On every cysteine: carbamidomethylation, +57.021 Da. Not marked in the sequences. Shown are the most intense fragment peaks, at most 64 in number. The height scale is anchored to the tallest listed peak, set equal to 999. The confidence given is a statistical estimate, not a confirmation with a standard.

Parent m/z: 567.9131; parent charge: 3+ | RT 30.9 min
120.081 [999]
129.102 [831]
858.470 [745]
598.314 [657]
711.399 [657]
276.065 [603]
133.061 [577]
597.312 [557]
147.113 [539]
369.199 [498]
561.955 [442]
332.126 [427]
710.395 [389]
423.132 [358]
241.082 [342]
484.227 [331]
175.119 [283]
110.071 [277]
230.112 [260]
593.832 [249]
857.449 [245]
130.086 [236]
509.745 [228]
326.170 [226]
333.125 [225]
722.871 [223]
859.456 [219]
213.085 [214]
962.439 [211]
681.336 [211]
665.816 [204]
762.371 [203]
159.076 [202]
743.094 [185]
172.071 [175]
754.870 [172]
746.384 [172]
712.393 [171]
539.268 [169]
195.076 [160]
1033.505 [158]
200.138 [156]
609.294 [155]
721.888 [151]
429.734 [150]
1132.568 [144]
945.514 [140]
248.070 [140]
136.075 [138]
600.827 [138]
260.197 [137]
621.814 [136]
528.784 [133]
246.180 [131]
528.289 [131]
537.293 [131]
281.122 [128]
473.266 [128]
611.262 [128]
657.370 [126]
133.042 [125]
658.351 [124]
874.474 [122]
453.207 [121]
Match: QVSSECQGEMLDYR, tentative
What each peak is:
  175.12 y1
  200.14 a2
  136.08 imm. Y
  133.04 imm. C(cam)
  453.21 y3

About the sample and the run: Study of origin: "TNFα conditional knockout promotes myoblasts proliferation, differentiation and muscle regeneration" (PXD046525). In terms of species, the sample is from Mus musculus. Recorded for this sample: material: primary myoblasts; genotype: floxed control (Tnf flox); time: 2 days differentiation; extract: nuclear protein fraction. enzyme=trypsin. Instrument: Orbitrap Exploris 480; fragmentation: HCD.